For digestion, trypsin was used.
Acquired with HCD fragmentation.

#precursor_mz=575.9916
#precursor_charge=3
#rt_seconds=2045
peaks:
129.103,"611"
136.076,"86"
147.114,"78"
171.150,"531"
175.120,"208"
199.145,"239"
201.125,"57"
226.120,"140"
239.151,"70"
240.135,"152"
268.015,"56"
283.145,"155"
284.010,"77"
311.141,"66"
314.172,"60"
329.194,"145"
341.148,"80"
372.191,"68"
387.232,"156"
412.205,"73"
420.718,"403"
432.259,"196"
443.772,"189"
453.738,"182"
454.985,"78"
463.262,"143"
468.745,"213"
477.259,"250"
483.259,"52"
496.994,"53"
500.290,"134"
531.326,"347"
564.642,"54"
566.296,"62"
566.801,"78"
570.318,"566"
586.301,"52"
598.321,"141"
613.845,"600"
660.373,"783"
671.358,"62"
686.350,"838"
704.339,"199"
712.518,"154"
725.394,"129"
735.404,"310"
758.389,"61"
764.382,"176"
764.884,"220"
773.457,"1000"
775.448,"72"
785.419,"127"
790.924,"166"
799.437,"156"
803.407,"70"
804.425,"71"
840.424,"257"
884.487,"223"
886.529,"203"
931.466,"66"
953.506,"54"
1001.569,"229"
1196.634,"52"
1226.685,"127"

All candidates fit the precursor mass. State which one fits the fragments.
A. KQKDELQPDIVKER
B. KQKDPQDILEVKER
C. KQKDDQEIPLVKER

Option B: KQKDPQDILEVKER. Count of matched b and y ions: 10 for A, 21 for B and 11 for C.

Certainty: 0.99
Labelled peaks: 175.12 (y1), 226.12 (internal PQ), 239.15 (b2-H2O), 240.14 (b2-NH3), 341.15 (internal DPQ), 372.19 (internal QKD), 387.23 (y6(2+)), 412.21 (b7-NH3(2+)), 420.72 (b7(2+)), 432.26 (y3), 443.77 (y7(2+)), 468.75 (b8-NH3(2+)), 477.26 (b8(2+)), 483.26 (b4-NH3), 500.29 (b4), 531.33 (y4), 570.32 (prec-NH3(3+)), 598.32 (b10(2+)), 613.85 (y10(2+)), 660.37 (y5), 671.36 (y11(2+)), 725.39 (b6), 735.40 (y12(2+)), 773.46 (y6), 790.92 (y13-NH3(2+)), 799.44 (y13(2+)), 840.42 (b7), 886.53 (y7), 953.51 (b8), 1001.57 (y8), 1226.69 (y10)